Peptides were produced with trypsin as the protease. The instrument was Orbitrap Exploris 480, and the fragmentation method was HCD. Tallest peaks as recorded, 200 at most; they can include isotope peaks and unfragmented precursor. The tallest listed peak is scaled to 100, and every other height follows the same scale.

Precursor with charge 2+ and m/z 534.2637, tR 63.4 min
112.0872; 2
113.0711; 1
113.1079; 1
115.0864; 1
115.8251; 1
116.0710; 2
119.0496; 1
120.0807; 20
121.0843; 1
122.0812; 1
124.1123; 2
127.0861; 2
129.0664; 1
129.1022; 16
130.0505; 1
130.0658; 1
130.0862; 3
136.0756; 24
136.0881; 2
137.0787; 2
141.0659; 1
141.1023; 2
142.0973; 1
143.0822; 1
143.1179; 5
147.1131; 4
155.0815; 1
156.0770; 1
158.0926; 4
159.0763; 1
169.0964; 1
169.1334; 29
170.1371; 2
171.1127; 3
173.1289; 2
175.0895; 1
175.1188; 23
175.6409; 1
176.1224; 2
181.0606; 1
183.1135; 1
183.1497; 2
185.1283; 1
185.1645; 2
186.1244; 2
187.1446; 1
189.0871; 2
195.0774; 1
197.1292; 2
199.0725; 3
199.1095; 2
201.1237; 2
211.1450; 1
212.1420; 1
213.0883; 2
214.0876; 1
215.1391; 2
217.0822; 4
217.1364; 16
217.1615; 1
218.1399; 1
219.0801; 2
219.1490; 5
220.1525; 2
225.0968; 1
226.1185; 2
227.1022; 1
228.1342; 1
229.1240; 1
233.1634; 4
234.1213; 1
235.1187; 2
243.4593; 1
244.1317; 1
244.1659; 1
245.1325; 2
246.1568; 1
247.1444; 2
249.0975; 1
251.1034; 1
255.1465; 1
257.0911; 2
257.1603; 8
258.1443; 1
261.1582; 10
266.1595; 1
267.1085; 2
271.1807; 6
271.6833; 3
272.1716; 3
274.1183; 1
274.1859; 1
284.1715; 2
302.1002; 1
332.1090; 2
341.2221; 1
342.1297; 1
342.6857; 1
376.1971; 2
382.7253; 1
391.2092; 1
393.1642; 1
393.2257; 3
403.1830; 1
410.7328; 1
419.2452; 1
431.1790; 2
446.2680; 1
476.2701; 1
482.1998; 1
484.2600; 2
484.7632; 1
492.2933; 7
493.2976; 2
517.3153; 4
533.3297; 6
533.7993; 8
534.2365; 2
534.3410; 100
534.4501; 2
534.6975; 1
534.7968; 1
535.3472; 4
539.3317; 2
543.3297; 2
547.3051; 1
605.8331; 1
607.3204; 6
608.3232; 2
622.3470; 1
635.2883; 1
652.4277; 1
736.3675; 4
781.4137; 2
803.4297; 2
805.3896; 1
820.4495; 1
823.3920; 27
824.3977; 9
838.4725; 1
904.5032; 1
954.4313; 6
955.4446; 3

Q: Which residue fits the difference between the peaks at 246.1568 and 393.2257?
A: With a residue mass of 147.0684, phenylalanine (F) matches the gap of 147.0689.

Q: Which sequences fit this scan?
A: LMSEDVFAR
Certainty: confident, 99%

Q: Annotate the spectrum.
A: immonium R-NH3 (112.0872); immonium F (120.0807); immonium F 13C (121.0843); y1-NH3 (158.0926); y1 (175.1188); y1 13C (176.1224); a2 (217.1364); a2 13C (218.1399); b2 (245.1325); y2 (246.1568); int(SED) (332.1090); y3-NH3 (376.1971); y3 (393.2257); int(SEDV) (431.1790); y4 (492.2933); y4 13C (493.2976); y5 (607.3204); y5 13C (608.3232); y6 (736.3675); y7-H2O (805.3896); y7 (823.3920); y7 13C (824.3977); y8 (954.4313)

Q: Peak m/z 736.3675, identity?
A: m/z 736.3675 corresponds to y6, i.e. the last 6 residues (EDVFAR), charge 1+.